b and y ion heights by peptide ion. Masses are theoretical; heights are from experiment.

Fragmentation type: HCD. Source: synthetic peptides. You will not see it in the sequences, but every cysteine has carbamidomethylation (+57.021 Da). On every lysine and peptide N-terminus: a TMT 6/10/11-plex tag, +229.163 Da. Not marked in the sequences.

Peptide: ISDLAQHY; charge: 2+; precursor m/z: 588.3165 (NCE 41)
319.140  0.210 [y2]
343.254  0.120 [b1]
430.286  0.050 [b2]
545.313  1.000 [b3]
658.397  0.540 [b4]
729.434  0.410 [b5]
857.493  0.130 [b6]

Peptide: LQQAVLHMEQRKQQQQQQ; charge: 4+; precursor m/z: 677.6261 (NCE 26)
147.076  0.500 [y1]
510.314  0.333 [b7²⁺]
575.834  0.167 [b8²⁺]
599.371  0.167 [b3]
609.314  0.500 [y12³⁺]
640.355  0.167 [b9²⁺]
647.009  0.167 [y13³⁺]
670.409  0.667 [b4]
714.897  0.333 [y9²⁺]
726.417  0.167 [b14³⁺]
769.477  0.667 [b5]
779.418  0.333 [y10²⁺]
811.790  0.333 [b16³⁺]
844.939  0.833 [y11²⁺]
854.476  0.500 [b17³⁺]
882.561  0.333 [b6]
913.468  1.000 [y12²⁺]
970.010  0.500 [y13²⁺]

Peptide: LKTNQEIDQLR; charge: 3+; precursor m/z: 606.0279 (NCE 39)
175.119  0.600 [y1]
288.203  0.060 [y2]
343.254  0.150 [b1]
350.760  0.150 [b2²⁺]
401.284  0.100 [b3²⁺]
416.262  0.920 [y3]
458.305  0.250 [b4²⁺]
522.334  0.290 [b5²⁺]
531.289  0.120 [y4]
586.856  0.830 [b6²⁺]
643.398  0.210 [b7²⁺]
644.373  0.230 [y5]
700.911  1.000 [b8²⁺]
737.415  0.210 [y10²⁺]
764.940  0.240 [b9²⁺]
773.415  0.130 [y6]
821.482  0.150 [b10²⁺]
901.474  0.050 [y7]
915.603  0.020 [b4]
1015.517  0.060 [y8]
1116.564  0.070 [y9]
1172.704  0.030 [b6]

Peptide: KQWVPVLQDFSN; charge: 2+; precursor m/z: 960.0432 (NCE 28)
133.061  0.020 [y1]
220.093  0.090 [y2]
367.161  0.050 [y3]
482.188  0.030 [y4]
587.428  0.080 [b1]
598.881  0.250 [b6²⁺]
610.247  0.090 [y5]
655.423  0.210 [b7²⁺]
715.487  0.060 [b2]
719.453  0.320 [b8²⁺]
723.331  0.090 [y6]
776.966  1.000 [b9²⁺]
850.500  0.410 [b10²⁺]
894.016  0.350 [b11²⁺]
901.566  0.150 [b3]
919.452  0.420 [y8]
1000.634  0.790 [b4]
1018.520  0.020 [y9]
1196.756  0.150 [b6]
1309.840  0.110 [b7]
1437.898  0.030 [b8]
1552.925  0.010 [b9]

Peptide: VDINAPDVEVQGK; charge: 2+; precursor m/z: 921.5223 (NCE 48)
329.239  0.210 [b1]
376.276  0.060 [y1]
433.297  0.130 [y2]
444.266  1.000 [b2]
557.350  0.110 [b3]
561.356  0.060 [y3]
660.424  0.030 [y4]
671.393  0.210 [b4]
742.430  0.050 [b5]
789.467  0.010 [y5]
954.509  0.040 [b7]

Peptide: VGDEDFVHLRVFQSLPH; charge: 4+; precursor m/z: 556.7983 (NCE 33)
156.077  1.000 [y1]
253.130  0.520 [y2]
329.239  0.050 [b1]
386.260  0.070 [b2]
411.900  0.320 [y10³⁺]
444.923  0.190 [y11³⁺]
453.246  0.040 [y4]
466.584  0.050 [b10³⁺]
492.275  0.030 [y8²⁺]
493.945  0.200 [y12³⁺]
501.287  0.430 [b3]
532.288  0.150 [y13³⁺]
548.817  0.210 [y9²⁺]
564.780  0.060 [b8²⁺]
591.316  0.120 [b13³⁺]
617.346  0.460 [y10²⁺]
620.326  0.210 [b14³⁺]
621.322  0.040 [b9²⁺]
630.330  0.180 [b4]
666.880  0.390 [y11²⁺]
740.415  0.070 [y12²⁺]
745.357  0.480 [b5]
797.928  0.060 [y13²⁺]
892.425  0.250 [b6]
929.986  0.060 [b14²⁺]
986.528  0.030 [b15²⁺]
991.493  0.070 [b7]

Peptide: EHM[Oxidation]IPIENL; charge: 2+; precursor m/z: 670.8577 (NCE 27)
132.102  0.040 [y1]
246.145  0.200 [y2]
359.213  0.030 [b1]
375.187  0.130 [y3]
378.699  0.420 [b4²⁺]
427.226  0.210 [b5²⁺]
483.768  0.370 [b6²⁺]
488.271  0.010 [y4]
496.272  0.160 [b2]
548.289  0.600 [b7²⁺]
585.324  0.690 [y5]
605.310  0.580 [b8²⁺]
643.307  0.220 [b3]
698.408  0.030 [y6]
756.391  1.000 [b4]
853.444  0.010 [b5]
966.528  0.130 [b6]
1095.571  0.090 [b7]

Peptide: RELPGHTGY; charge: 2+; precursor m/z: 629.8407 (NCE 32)
182.081  0.120 [y1]
239.103  0.070 [y2]
340.150  0.110 [y3]
363.229  0.030 [b4²⁺]
386.271  0.110 [b1]
391.740  0.090 [b5²⁺]
460.269  1.000 [b6²⁺]
477.209  0.110 [y4]
510.793  0.480 [b7²⁺]
515.314  0.220 [b2]
534.231  0.030 [y5]
539.304  0.580 [b8²⁺]
628.398  0.430 [b3]
631.283  0.430 [y6]
725.451  0.040 [b4]
744.367  0.110 [y7]
782.472  0.390 [b5]
919.531  0.260 [b6]